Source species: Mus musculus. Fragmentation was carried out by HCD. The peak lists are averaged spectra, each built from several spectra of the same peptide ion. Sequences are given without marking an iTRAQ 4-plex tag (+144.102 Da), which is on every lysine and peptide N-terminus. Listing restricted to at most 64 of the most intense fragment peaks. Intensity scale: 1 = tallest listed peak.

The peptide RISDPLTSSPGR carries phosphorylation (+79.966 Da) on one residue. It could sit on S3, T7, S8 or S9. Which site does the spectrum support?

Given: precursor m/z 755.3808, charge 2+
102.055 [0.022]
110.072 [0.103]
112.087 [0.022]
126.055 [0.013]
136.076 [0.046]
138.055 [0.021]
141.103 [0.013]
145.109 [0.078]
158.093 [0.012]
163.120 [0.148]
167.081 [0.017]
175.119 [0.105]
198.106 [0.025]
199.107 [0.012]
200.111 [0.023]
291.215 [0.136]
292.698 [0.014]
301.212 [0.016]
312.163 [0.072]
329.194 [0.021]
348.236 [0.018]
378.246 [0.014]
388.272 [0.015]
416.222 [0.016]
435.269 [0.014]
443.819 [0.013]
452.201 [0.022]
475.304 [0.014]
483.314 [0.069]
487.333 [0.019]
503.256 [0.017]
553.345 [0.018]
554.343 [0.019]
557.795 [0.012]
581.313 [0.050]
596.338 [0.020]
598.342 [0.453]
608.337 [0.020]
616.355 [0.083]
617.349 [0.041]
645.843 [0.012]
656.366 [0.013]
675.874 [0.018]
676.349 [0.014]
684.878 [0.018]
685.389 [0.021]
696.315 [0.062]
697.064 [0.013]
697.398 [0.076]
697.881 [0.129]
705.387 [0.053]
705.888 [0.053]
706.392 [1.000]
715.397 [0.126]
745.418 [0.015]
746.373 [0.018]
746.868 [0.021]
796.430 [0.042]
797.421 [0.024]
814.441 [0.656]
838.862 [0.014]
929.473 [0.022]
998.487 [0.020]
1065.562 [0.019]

Putting the modification on S3 matches b4 at 696.315, y8 at 814.441 and y9 at 929.473; putting it on T7 does not. What is seen for b4 at 696.315, y8 at 814.441 and y9 at 929.473 fits S3 and does not fit S8. Putting the modification on S3 matches b4 at 696.315, y8 at 814.441 and y9 at 929.473; putting it on S9 does not. The modification is located at S3, i.e. RIS(+79.97)DPLTSSPGR.

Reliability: 99%
Peaks accounted for: [(175.119, "y1"), (329.194, "y3"), (416.222, "y4"), (503.256, "y5"), (814.441, "y8"), (929.473, "y9"), (301.212, "b1"), (696.315, "b4"), (158.093, "y1-NH3"), (312.163, "y3-NH3"), (796.430, "y8-H2O"), (797.421, "y8-NH3"), (998.487, "y10-H3PO4"), (483.314, "b3-H3PO4"), (598.342, "b4-H3PO4"), (706.392, "precursor-H3PO4^2+"), (746.373, "precursor-H2O^2+"), (746.868, "precursor-NH3^2+"), (112.087, "R-NH3 immonium"), (145.109, "whole tag")]